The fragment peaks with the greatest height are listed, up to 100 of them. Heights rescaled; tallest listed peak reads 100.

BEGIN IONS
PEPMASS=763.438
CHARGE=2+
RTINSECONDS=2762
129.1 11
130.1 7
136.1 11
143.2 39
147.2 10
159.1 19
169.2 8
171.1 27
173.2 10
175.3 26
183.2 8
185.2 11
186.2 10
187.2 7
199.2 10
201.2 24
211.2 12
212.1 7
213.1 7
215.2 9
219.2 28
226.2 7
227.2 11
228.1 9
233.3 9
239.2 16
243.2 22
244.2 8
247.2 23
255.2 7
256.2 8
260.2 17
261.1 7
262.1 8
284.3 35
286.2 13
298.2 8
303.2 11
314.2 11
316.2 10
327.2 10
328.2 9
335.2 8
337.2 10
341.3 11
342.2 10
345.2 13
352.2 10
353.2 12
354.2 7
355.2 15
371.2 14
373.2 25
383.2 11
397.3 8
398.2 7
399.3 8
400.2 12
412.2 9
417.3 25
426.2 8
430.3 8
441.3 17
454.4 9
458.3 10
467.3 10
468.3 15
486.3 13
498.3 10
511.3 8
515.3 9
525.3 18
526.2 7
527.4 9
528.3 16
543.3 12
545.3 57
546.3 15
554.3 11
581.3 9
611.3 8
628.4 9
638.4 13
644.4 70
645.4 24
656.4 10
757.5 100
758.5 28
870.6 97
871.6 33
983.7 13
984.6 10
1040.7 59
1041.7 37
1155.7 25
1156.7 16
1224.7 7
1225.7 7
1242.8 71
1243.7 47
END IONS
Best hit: GLISDGLLLVQNQR
Estimated confidence: high
Calculated mass: 1524.8624 Da | Share of listed intensity explained: 62% | Bond coverage: 12 of 13 | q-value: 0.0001 | Observed mass: 1524.861 Da | Order not fixed by the main ion series: G1-L2
Peaks accounted for: 143.2: a2 | 171.1: b2 | 175.3: y1 | 256.2: a3 | 284.3: b3 | 286.2: y2-NH3 | 303.2: y2 | 353.2: b4-H2O | 371.2: b4 | 399.3: y3-H2O | 400.2: y3-NH3 | 417.3: y3 | 458.3: a5 | 468.3: b5-H2O | 486.3: b5 | 515.3: a6 | 525.3: b6-H2O | 526.2: b6-H2O isotope | 528.3: y4-NH3 | 543.3: b6 | 545.3: y4 | 546.3: y4 isotope | 638.4: b7-H2O | 644.4: y5 | 645.4: y5 isotope | 656.4: b7 | 757.5: y6 | 758.5: y6 isotope | 870.6: y7 | 871.6: y7 isotope | 983.7: y8 | 984.6: y8 isotope | 1040.7: y9 | 1041.7: y9 isotope | 1155.7: y10 | 1156.7: y10 isotope | 1224.7: y11-H2O | 1225.7: y11-NH3 | 1242.8: y11 | 1243.7: y11 isotope

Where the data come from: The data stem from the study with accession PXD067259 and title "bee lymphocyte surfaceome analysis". Material from Apis mellifera was analysed. The sample: material: hemocytes; extract: cell-surface tryptic shaving peptides. Digestion enzyme: trypsin. Instrument: Orbitrap Exploris 240; fragmentation: HCD. Fragment tolerance: 0.5 m/z.